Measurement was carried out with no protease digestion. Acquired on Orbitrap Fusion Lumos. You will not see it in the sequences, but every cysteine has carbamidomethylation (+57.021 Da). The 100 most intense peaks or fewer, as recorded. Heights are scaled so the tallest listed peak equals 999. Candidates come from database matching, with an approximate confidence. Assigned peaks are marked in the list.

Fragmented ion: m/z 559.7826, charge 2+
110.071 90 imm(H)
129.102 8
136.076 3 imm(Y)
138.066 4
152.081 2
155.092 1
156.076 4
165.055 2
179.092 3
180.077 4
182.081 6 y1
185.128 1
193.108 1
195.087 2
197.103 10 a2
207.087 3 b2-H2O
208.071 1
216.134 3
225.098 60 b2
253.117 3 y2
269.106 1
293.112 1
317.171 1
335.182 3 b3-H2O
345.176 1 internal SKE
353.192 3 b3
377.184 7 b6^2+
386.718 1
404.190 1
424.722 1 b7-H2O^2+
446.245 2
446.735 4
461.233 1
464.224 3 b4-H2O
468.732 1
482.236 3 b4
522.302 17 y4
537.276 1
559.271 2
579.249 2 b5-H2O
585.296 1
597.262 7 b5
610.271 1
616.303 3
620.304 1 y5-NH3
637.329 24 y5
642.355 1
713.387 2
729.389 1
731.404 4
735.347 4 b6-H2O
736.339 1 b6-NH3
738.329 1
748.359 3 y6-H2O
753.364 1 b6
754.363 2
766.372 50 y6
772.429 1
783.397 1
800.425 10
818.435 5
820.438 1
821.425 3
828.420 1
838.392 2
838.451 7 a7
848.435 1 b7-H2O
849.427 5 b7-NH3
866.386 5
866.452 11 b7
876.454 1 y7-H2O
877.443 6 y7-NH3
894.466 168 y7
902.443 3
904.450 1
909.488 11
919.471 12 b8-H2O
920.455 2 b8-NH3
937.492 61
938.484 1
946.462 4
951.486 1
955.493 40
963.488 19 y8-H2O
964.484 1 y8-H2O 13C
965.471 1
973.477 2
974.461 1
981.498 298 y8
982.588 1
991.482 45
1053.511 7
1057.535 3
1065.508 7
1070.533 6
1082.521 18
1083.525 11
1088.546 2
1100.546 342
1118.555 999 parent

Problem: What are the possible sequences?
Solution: HSKEDRLAY
Confidence in the match: very strong, 99%